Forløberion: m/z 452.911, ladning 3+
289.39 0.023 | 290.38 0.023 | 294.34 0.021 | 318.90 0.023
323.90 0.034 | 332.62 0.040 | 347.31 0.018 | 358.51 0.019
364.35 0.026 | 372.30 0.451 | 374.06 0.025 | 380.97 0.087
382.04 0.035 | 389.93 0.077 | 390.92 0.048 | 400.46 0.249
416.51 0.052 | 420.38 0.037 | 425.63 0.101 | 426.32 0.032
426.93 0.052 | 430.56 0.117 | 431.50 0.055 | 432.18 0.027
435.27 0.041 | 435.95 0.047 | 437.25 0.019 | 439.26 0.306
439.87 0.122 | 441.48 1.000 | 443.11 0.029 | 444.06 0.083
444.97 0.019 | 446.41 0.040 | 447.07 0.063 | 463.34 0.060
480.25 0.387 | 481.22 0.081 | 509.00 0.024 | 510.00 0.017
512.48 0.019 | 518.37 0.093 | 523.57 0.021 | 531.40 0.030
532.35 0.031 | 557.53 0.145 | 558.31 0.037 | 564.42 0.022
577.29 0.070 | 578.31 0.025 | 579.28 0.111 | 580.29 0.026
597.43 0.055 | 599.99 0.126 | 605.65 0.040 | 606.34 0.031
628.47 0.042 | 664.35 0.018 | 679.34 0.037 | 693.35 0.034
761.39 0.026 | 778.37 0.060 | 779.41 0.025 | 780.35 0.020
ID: HLIVNSNVWM[Oxidation]K (90%)
Modifications: oxidation on M10; Cleavages seen: 5 of 10; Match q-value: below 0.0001
Assignments:
289.39 0.023 none | 290.38 0.023 none | 294.34 0.021 none | 318.90 0.023 none
323.90 0.034 none | 332.62 0.040 none | 347.31 0.018 none | 358.51 0.019 none
364.35 0.026 none | 372.30 0.451 none | 374.06 0.025 none | 380.97 0.087 none
382.04 0.035 none | 389.93 0.077 none | 390.92 0.048 none | 400.46 0.249 none
416.51 0.052 none | 420.38 0.037 none | 425.63 0.101 none | 426.32 0.032 none
426.93 0.052 none | 430.56 0.117 none | 431.50 0.055 none | 432.18 0.027 none
435.27 0.041 none | 435.95 0.047 none | 437.25 0.019 none | 439.26 0.306 b(8)++
439.87 0.122 none | 441.48 1.000 none | 443.11 0.029 none | 444.06 0.083 none
444.97 0.019 none | 446.41 0.040 none | 447.07 0.063 none | 463.34 0.060 b(4)
480.25 0.387 y(3) | 481.22 0.081 y(3) 13C | 509.00 0.024 none | 510.00 0.017 none
512.48 0.019 none | 518.37 0.093 none | 523.57 0.021 none | 531.40 0.030 none
532.35 0.031 none | 557.53 0.145 none | 558.31 0.037 none | 564.42 0.022 none
577.29 0.070 b(5) | 578.31 0.025 b(5) 13C | 579.28 0.111 y(4) | 580.29 0.026 y(4) 13C
597.43 0.055 none | 599.99 0.126 none | 605.65 0.040 none | 606.34 0.031 none
628.47 0.042 none | 664.35 0.018 b(6) | 679.34 0.037 none | 693.35 0.034 y(5)
761.39 0.026 none | 778.37 0.060 b(7) | 779.41 0.025 b(7) 13C | 780.35 0.020 y(6)

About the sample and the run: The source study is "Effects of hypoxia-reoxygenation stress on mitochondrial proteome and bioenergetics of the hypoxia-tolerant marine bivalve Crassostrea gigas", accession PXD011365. The biological material was derived from Magallana gigas. Sample conditions: material: gill mitochondria; extract: phosphoprotein-enriched mitochondrial proteins. Protein digestion was performed with trypsin. Fragment m/z values are accurate only to about 0.5.